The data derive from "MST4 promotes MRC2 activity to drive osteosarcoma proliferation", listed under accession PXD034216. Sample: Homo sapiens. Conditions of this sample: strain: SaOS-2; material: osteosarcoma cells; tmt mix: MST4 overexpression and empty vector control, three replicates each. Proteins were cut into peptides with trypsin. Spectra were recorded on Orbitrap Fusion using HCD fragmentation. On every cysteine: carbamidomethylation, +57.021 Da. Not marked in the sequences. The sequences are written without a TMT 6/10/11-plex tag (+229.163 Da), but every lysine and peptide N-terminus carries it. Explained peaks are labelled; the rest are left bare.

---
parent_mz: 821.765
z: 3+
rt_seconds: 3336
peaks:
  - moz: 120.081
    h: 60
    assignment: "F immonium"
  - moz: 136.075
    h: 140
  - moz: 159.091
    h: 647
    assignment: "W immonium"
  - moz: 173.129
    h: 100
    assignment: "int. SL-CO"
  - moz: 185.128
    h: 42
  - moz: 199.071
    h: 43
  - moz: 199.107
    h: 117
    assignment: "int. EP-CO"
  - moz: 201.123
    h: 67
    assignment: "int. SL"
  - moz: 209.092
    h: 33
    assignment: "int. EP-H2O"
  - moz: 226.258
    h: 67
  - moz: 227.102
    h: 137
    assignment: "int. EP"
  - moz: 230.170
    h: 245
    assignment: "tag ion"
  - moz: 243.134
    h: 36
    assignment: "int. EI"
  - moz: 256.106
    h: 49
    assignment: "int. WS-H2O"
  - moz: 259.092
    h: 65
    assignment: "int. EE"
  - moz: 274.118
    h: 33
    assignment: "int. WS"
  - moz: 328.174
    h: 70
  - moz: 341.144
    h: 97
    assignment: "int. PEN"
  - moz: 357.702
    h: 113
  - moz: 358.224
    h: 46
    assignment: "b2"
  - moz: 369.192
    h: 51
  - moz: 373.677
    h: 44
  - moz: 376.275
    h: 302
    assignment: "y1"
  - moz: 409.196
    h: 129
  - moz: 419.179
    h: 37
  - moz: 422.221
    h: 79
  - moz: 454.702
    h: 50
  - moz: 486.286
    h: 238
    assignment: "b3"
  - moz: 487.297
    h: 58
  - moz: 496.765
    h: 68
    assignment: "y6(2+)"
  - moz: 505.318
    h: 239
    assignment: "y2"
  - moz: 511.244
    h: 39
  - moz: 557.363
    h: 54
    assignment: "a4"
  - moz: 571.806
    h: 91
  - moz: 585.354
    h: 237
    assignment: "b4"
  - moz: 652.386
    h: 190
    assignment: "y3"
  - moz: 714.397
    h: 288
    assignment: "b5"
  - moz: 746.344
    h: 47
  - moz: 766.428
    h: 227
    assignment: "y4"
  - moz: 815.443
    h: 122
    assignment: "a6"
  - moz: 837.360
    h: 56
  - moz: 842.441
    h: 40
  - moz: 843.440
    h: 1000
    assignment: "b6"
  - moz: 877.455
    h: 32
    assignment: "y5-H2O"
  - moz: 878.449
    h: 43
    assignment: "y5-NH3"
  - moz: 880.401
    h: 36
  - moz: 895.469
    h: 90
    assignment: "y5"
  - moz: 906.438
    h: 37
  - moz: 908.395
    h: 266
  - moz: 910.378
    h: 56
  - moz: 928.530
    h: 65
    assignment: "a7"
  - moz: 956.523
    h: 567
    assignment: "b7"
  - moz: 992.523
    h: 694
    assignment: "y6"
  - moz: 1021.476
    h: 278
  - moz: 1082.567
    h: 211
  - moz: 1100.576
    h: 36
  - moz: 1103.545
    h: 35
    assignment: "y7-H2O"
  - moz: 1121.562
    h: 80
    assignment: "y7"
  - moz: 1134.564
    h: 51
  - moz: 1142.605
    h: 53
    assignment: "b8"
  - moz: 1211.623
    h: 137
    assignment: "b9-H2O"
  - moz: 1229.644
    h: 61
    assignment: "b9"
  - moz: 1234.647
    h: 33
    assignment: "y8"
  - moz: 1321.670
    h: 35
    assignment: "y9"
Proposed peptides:
1. GAQVEEIWSLEPENFEK (99%)
Mods: only the fixed ones; Bond coverage: 15 of 16; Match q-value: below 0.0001; Protein match: Ubiquitin carboxyl-terminal hydrolase isozyme L5 (UCHL5, Q9Y5K5); Protein positions: 29-45; Species: Homo sapiens; Precursor neutral mass: 2462.273 Da; Stretches of unproven order: G1-A2